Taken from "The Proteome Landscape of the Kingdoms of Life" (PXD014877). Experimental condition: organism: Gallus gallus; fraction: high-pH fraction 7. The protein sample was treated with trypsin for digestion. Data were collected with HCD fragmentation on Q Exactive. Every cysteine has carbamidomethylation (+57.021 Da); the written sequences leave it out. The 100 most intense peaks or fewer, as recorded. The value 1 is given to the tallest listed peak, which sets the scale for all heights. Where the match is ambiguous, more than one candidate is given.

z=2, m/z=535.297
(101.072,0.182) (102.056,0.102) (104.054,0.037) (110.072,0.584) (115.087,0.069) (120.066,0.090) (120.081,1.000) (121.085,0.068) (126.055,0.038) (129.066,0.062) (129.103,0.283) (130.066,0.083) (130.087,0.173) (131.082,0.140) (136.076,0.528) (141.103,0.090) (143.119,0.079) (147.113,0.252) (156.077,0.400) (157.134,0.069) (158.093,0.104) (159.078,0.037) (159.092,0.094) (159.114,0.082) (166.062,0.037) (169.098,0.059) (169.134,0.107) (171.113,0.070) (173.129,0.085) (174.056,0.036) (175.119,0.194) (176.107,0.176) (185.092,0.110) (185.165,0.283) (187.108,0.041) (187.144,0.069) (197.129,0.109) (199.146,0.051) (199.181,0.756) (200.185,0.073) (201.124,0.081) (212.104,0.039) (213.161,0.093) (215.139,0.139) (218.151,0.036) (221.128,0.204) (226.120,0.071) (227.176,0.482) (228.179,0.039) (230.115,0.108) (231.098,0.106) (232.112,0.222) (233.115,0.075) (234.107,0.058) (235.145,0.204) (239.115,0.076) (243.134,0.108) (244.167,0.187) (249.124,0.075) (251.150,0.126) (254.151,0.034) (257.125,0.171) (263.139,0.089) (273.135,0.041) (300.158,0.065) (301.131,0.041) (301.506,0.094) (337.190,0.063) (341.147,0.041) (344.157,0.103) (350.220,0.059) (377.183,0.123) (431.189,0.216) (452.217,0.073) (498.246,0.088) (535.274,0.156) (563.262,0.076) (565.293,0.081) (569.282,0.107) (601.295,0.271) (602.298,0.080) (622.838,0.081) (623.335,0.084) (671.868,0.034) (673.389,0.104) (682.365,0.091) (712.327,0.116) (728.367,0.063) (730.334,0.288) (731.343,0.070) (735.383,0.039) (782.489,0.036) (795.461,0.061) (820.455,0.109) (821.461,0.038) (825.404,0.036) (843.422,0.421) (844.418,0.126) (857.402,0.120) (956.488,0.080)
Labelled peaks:
  156.077 y1 +H
  257.125 y2 +T
  344.157 y3 +S
  431.189 y4 +S
  601.295 y6 +GI
  730.334 y7 +E
  843.422 y8 +L
  227.176 b2 +LL
  239.115 y2-H2O
  712.327 y7-H2O
  825.404 y8-H2O
  795.461 b8-H2O
  199.181 a2
  300.158 int. LEG
  102.056 immonium E
  110.072 immonium H
  200.185 a2 13C
  228.179 b2 13C
  602.298 y6 13C
  731.343 y7 13C
  844.418 y8 13C
Top hit: LLLEGISSTH (firm)
Formula: C47H80N12O16 | Calculated mass: 1068.5815 Da | Bond coverage: 7 of 9 | Neutral mass: 1068.579 Da | Termini: one end was not made by the enzyme